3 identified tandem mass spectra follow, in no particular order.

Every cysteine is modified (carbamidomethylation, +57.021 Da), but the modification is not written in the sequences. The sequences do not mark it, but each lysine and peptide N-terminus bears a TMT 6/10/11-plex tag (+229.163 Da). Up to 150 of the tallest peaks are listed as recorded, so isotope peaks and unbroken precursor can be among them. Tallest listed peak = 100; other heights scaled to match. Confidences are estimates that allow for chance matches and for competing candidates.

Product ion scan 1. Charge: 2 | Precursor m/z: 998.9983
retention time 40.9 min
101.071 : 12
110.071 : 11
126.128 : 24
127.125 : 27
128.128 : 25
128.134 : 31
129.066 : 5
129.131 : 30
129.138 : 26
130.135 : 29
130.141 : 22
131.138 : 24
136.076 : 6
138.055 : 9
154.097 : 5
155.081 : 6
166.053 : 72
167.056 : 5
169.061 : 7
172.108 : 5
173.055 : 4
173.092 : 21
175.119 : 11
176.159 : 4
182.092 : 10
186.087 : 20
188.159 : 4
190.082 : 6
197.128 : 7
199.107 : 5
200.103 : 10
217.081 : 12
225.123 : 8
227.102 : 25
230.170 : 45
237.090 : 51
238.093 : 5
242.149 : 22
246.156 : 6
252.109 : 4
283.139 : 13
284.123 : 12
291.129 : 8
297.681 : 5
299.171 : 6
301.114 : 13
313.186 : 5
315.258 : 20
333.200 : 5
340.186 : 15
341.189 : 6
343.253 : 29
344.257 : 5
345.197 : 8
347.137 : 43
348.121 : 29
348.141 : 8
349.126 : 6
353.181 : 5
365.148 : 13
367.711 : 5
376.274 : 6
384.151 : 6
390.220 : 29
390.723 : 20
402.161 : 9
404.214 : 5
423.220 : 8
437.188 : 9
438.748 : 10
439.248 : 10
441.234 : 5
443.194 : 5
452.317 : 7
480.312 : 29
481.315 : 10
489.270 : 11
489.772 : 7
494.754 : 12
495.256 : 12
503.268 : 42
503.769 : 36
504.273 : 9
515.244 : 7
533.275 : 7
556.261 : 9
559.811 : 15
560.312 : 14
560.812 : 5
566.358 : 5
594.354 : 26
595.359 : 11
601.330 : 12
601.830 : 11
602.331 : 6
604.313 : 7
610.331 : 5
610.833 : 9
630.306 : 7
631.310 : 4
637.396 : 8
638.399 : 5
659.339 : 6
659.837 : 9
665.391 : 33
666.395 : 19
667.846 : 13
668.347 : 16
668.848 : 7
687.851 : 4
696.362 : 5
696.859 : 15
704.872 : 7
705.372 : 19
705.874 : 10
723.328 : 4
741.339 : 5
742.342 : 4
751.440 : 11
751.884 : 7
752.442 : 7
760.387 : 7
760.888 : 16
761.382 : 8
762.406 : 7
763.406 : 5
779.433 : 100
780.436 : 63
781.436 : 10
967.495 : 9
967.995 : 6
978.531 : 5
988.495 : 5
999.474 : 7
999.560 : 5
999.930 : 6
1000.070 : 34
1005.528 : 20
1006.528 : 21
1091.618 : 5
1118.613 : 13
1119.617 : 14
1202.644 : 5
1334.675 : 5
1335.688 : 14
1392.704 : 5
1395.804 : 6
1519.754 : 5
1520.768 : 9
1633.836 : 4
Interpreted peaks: Q immonium = 101.07, H immonium = 110.07, reporter = 126.13, reporter = 127.13, reporter = 128.13, reporter = 128.13, reporter = 129.13, reporter = 129.14, reporter = 130.14, reporter = 130.14, reporter = 131.14, y1 = 166.05, y1 isotope = 167.06, QA-CO internal = 172.11, DG internal = 173.06, y2-CH4SO = 173.09, NA internal = 186.09, PE-CO internal = 199.11, QA internal = 200.10, TD internal = 217.08, PE internal = 227.10, cleaved tag = 230.17, y2 = 237.09, y2 isotope = 238.09, QI internal = 242.15, HN internal = 252.11, ANP internal = 283.14, GQI internal = 299.17, DGQ internal = 301.11, IQA internal = 313.19, a1 = 315.26, PEL internal = 340.19, PEL internal isotope = 341.19, b1 = 343.25, b1 isotope = 344.26, y3-H2O = 347.14, y3-NH3 = 348.12, y3-H2O isotope = 348.14, y3-NH3 isotope = 349.13, y3 = 365.15, TDGQ internal = 402.16, HNAN internal = 437.19, PELT internal = 441.23, a2 = 452.32, b2 = 480.31, b2 isotope = 481.32, PELTD internal = 556.26, b8++ = 559.81, b8++ isotope = 560.31, b8++ 2nd isotope = 560.81, a3 = 566.36, b3 = 594.35, b3 isotope = 595.36, b9-H2O++ = 601.33, b9-H2O++ isotope = 601.83, b9-H2O++ 2nd isotope = 602.33, b9++ = 610.33, a4 = 637.40, a4 isotope = 638.40, b10-NH3++ = 659.34, b10-NH3++ isotope = 659.84, b4 = 665.39, b4 isotope = 666.40, b10++ = 667.85, b10++ isotope = 668.35, b10++ 2nd isotope = 668.85, b11++ = 696.36, a5 = 751.44, a5 isotope = 752.44, b12++ = 760.39, b5-NH3 = 762.41, b5-NH3 isotope = 763.41, b5 = 779.43, b5 isotope = 780.44, b5 2nd isotope = 781.44, b7-NH3 = 988.50, b7 = 1005.53, b7 isotope = 1006.53, b8 = 1118.61, b8 isotope = 1119.62, b10 = 1334.68, b12 = 1519.75
Proposed peptide: IHNANPELTDGQIQAM(+15.99) (confident)
Precursor mass error: -3.3 ppm
Source protein: Acetyl-CoA carboxylase 1 (Acaca, Q5SWU9)

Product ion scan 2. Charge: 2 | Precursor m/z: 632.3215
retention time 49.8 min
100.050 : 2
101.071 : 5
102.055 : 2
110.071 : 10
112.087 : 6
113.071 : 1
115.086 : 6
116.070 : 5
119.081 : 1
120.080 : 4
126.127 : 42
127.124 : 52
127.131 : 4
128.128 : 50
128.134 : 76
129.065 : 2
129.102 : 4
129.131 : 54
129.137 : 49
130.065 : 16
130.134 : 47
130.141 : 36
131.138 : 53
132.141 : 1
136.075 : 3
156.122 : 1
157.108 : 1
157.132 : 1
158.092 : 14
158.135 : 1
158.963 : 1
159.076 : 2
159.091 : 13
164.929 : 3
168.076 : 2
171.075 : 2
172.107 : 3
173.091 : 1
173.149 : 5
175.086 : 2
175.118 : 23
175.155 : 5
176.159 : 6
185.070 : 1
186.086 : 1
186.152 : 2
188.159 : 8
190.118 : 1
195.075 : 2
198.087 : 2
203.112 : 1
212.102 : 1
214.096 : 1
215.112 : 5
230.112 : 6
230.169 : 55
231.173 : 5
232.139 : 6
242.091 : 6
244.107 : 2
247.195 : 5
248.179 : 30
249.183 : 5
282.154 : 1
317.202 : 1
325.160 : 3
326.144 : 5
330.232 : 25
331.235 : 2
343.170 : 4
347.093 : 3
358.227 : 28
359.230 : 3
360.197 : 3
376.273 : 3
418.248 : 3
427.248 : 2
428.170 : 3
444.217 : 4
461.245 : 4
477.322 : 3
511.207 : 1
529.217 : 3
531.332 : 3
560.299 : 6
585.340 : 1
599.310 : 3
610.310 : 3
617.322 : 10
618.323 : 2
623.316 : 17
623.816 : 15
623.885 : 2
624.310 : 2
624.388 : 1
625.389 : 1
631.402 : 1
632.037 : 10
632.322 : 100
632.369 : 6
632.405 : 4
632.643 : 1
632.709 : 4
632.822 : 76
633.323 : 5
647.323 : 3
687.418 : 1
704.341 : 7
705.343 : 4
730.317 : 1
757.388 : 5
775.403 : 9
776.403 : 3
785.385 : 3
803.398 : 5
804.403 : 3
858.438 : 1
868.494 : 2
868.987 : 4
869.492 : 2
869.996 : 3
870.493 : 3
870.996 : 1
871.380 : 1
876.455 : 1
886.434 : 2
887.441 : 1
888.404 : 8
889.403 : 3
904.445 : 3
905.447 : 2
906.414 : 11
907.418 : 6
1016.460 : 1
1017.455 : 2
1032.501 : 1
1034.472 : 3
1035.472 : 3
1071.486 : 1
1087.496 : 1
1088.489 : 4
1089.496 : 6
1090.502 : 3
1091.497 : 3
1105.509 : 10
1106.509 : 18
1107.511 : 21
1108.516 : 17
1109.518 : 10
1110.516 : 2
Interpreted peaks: Q immonium = 101.07, R-NH3 immonium = 112.09, reporter = 126.13, reporter = 127.12, reporter = 127.13, reporter = 128.13, reporter = 128.13, reporter = 129.13, reporter = 129.14, reporter = 130.13, reporter = 130.14, reporter = 131.14, reporter isotope = 132.14, y1-H2O = 157.11, y1-NH3 = 158.09, W immonium = 159.09, y1 = 175.12, y2-NH3 = 215.11, cleaved tag = 230.17, cleaved tag isotope = 231.17, y2 = 232.14, a1 = 330.23, a1 isotope = 331.24, y3-NH3 = 343.17, b1 = 358.23, b1 isotope = 359.23, y3 = 360.20, y4-NH3 = 444.22, y4 = 461.25, b2 = 560.30, b3-H2O = 599.31, b3 = 617.32, b3 isotope = 618.32, precursor-H2O++ = 623.32, precursor-H2O++ isotope = 623.82, precursor++ = 632.32, y5 = 647.32, y6 = 704.34, y6 isotope = 705.34, a4 = 775.40, a4 isotope = 776.40, b4-H2O = 785.39, b4 = 803.40, b4 isotope = 804.40, a5 = 876.46, b5-H2O = 886.43, b5-H2O isotope = 887.44, y7-H2O = 888.40, y7-H2O isotope = 889.40, b5 = 904.45, b5 isotope = 905.45, y7 = 906.41, y7 isotope = 907.42, b6 = 1032.50
Proposed peptide: QW(+15.99)GWTQGR (fairly confident)
Precursor mass error: -5.9 ppm
Source protein: Large ribosomal subunit protein uL22 (Rpl17, Q9CPR4)

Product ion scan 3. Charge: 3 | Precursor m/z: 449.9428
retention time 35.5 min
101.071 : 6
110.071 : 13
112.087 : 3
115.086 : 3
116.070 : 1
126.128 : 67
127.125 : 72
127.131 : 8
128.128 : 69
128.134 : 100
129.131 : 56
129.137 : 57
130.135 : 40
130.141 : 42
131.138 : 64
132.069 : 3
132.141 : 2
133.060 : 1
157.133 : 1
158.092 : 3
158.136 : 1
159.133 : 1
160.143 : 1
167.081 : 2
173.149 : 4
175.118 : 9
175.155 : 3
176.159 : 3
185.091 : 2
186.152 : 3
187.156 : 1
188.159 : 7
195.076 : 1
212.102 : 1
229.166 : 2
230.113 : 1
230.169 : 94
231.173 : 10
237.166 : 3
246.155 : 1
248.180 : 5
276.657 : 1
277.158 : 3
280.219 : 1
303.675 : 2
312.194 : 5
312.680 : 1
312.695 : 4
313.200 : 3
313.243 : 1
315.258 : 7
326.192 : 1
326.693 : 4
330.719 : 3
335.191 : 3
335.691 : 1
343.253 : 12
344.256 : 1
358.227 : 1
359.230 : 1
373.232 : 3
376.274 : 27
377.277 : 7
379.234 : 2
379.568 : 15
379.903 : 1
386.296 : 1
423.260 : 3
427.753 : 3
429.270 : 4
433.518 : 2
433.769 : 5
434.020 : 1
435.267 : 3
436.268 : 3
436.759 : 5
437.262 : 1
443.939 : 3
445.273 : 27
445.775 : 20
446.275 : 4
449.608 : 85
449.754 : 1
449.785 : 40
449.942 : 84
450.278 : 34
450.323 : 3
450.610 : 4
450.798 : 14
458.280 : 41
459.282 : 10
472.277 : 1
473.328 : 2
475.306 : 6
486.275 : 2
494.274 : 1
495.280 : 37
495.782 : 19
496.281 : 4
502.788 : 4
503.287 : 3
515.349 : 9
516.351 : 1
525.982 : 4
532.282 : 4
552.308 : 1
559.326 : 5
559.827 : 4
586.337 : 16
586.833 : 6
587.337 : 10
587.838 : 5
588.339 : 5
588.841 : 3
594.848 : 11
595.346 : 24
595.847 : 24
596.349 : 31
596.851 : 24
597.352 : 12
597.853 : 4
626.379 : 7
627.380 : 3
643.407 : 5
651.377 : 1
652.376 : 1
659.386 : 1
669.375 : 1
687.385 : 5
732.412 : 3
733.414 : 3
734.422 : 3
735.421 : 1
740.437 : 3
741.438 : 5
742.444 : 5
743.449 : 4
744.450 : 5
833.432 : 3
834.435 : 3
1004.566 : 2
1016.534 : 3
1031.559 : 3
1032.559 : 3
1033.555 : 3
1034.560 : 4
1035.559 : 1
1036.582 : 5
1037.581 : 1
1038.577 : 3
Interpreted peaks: Q immonium = 101.07, R-NH3 immonium = 112.09, reporter = 126.13, reporter = 127.13, reporter = 127.13, reporter = 128.13, reporter = 128.13, reporter = 129.13, reporter = 129.14, reporter = 130.14, reporter = 130.14, reporter = 131.14, reporter isotope = 132.14, cleaved tag = 230.17, cleaved tag isotope = 231.17, a1 = 315.26, y3++ = 330.72, b1 = 343.25, b1 isotope = 344.26, y1 = 376.27, y1 isotope = 377.28, y5-NH3++ = 436.76, y5-NH3++ isotope = 437.26, y5++ = 445.27, y5++ isotope = 445.78, y5++ 2nd isotope = 446.28, precursor+++ = 449.61, precursor+++ isotope = 449.94, precursor+++ 2nd isotope = 450.28, precursor+++ 3rd isotope = 450.61, b2 = 458.28, b2 isotope = 459.28, b6++ = 486.28, y6-NH3++ = 494.27, y6++ = 502.79, y6++ isotope = 503.29, y2-NH3 = 515.35, y2-NH3 isotope = 516.35, b3 = 586.34, b3 isotope = 587.34, b3 2nd isotope = 588.34, y3-NH3 = 643.41, a4 = 659.39, b4-H2O = 669.38, b4 = 687.39, y4-NH3 = 744.45, y6 = 1004.57
Proposed peptide: IDQTQRK via the M+1 peak (fairly confident)
Source protein: Eukaryotic translation initiation factor 3 subunit M (Eif3m, Q99JX4)

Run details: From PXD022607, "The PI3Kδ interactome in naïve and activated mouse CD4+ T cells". Sample origin: Mus musculus. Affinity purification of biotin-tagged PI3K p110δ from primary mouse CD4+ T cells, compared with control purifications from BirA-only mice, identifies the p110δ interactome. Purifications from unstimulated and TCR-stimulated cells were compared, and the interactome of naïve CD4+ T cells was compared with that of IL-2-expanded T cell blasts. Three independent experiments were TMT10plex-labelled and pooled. The enzyme used for digestion was trypsin. The peptide ions were fragmented by HCD; the mass spectrometer was Q Exactive Plus.